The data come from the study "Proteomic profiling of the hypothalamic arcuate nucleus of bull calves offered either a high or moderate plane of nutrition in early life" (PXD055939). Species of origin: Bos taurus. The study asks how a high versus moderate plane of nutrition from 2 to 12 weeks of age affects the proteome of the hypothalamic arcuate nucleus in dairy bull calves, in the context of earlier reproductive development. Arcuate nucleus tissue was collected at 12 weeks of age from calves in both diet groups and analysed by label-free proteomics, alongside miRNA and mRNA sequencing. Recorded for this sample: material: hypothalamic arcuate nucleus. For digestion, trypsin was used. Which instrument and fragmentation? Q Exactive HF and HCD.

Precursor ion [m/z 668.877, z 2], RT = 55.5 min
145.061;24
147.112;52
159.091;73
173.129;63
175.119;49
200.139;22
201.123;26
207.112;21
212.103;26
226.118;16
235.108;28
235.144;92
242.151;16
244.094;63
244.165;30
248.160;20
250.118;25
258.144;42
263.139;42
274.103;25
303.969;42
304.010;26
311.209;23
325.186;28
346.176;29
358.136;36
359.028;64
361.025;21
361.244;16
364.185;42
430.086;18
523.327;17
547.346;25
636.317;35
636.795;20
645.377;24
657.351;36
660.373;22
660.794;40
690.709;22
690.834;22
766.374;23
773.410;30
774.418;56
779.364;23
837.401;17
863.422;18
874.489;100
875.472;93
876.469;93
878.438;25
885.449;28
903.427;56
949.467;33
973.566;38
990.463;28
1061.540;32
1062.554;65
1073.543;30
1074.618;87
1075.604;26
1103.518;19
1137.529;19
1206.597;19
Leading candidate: VYTVNNVSVITK (0.99)
Modified residues: none; Molecular formula: C60H101N15O19; Calculated mass: 1335.7398 Da; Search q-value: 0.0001; Protein: Ankyrin repeat domain 13A (ANKRD13A, F1N545); Residues: 269-280
Fragment ions:
| m/z | ion |
|---|---|
| 147.112 | y(1) |
| 248.160 | y(2) |
| 361.244 | y(3) |
| 547.346 | y(5) |
| 874.489 | y(8) |
| 973.566 | y(9) |
| 1074.618 | y(10) |
| 263.139 | b(2) |
| 364.185 | b(3) |
| 346.176 | b(3)-H2O |
| 235.144 | a(2) |